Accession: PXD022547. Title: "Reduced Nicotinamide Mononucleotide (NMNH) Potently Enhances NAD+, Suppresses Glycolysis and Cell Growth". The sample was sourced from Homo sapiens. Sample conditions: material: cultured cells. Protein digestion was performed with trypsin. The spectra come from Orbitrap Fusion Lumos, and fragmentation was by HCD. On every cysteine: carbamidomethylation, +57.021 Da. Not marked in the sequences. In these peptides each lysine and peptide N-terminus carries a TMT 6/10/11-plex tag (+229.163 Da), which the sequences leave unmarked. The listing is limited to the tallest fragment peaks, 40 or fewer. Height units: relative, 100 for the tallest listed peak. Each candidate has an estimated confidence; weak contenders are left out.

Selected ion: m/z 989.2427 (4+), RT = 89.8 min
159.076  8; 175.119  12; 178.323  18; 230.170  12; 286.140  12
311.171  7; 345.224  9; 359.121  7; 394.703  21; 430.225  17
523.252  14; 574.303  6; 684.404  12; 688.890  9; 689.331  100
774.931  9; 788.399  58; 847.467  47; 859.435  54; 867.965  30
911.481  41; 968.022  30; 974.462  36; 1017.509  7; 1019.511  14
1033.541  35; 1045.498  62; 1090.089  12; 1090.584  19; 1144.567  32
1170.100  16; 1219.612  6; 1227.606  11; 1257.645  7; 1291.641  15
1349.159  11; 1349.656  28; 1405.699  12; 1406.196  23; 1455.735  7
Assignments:
175.119	y1
345.224	y3
684.404	y6
847.467	y7
1019.511	y9
688.890	y10 2+
774.931	y12 2+
867.965	y14 2+
911.481	y15 2+
968.022	y16 2+
1033.541	y17 2+
1090.089	y18 2+
1170.100	y19 2+
1227.606	y20 2+
1291.641	y22 2+
1349.159	y23 2+
1405.699	y24 2+
574.303	b4
689.331	b5
788.399	b6
859.435	b7
974.462	b8
1045.498	b9
1144.567	b10
1257.645	b11
1017.509	a9
286.140	int DVA
359.121	int DGAD
230.170	intact tag
1090.584	y18 2+ 13C
1349.656	y23 2+ 13C
1406.196	y24 2+ 13C
Ranking:
- AEGSDVAN[Deamidated]AVLDGADCIMLSGETAKGDYPLEAVR | 99%
Molecular formula: C162[13C]8H275N41[15N]2O60S2
Precursor mass error: -0.6 ppm
Bond coverage: 23 of 33
Protein: Pyruvate kinase PKM (PKM, P14618)
Protein's organism: Homo sapiens
Measured neutral mass: 3952.942 Da
Order not fixed by the main ion series: A1-S4, G13-A14, G21-E22, T23-A24, G26-D27, P29-E31, A32-V33